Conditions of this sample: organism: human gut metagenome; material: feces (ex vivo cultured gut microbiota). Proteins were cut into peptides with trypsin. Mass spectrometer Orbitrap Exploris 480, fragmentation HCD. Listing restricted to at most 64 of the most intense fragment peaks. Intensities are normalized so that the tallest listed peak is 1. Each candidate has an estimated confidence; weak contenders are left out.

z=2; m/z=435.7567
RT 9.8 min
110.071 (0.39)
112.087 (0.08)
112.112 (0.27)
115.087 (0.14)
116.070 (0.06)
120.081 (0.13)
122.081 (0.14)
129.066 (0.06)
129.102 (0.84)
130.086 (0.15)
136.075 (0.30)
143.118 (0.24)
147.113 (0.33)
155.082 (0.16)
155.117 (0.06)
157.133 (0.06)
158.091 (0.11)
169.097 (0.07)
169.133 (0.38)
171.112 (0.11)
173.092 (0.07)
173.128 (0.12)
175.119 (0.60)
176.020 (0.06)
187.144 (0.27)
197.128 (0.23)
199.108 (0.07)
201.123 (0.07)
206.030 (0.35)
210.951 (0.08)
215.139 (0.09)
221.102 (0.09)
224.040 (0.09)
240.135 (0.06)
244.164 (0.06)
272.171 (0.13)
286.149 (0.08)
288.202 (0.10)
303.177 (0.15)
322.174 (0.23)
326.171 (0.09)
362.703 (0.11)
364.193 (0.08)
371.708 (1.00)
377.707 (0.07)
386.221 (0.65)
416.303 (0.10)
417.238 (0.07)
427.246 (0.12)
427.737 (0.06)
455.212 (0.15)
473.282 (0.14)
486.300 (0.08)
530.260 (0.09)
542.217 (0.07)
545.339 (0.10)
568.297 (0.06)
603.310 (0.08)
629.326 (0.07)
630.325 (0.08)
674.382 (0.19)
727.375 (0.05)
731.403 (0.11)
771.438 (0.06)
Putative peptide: VPEEKLR
Certainty: 85%
Alternative assignments: VPERLEK (10%)
More than one peptide fits the precursor and some of the fragments.
Precursor mass error: +2.0 ppm
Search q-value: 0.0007
Peak labels (best match): y1 (175.119); y2 (288.202); y4 (545.339); y5 (674.382); y6 (771.438); y6^2 (386.221); b2 (197.128); b3 (326.171); b4 (455.212); y1-NH3 (158.091); y6-NH3^2 (377.707); a2 (169.133); precursor-NH3^2 (427.246); R-NH3 immonium (112.087)